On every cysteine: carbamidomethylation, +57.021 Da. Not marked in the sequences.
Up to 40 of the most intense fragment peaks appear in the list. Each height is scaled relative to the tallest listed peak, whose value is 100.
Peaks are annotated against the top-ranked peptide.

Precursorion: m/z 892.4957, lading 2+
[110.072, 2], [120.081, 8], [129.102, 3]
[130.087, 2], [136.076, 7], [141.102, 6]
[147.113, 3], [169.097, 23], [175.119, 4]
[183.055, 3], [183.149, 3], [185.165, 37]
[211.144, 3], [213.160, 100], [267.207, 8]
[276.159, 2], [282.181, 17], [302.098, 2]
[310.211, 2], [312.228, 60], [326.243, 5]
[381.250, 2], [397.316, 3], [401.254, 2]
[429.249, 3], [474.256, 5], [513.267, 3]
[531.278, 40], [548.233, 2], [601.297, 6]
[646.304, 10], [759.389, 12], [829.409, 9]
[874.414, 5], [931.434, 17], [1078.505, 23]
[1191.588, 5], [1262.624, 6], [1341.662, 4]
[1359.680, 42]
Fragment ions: 147.11 = y1 +K | 276.16 = y2 +E | 474.26 = y4 +PT | 531.28 = y5 +G | 646.30 = y6 +D | 759.39 = y7 +L | 874.41 = y8 +D | 931.43 = y9 +G | 1078.51 = y10 +F | 1191.59 = y11 +I | 1262.62 = y12 +A | 1359.68 = y13 +P | 213.16 = b2 +VI | 312.23 = b3 +V | 129.10 = y1-H2O | 130.09 = y1-NH3 | 513.27 = y5-H2O | 1341.66 = y13-H2O | 185.17 = a2 | 141.10 = int. PA-CO | 169.10 = int. PA | 183.15 = int. LP-CO | 211.14 = int. LP | 282.18 = int. LPA | 310.21 = int. VLP | 326.24 = int. IVL | 381.25 = int. VLPA | 429.25 = int. PAIF | 601.30 = int. PAIFGD | 120.08 = immonium F
Match: VIVLPAIFGDLDGPTEK
Probability correct: 99%
Competing matches: none in contention
Modifications: none
Calculated monoisotopic mass: 1782.9768 Da
Backbone bonds with an ion: 14 of 16
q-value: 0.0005
Stretches of unproven order: V1-I2, P14-T15

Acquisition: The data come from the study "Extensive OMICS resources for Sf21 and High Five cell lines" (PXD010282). Species listed for the study: Spodoptera frugiperda and Trichoplusia ni. Experimental condition: strain: Sf21; material: cells; extract: tryptic peptides, high pH reversed-phase prefractionated; method: MaxQuant Andromeda peak list, HCD FTMS. Digestion: trypsin. Where isotope peaks gave a fragment's charge, it was converted to its singly charged m/z.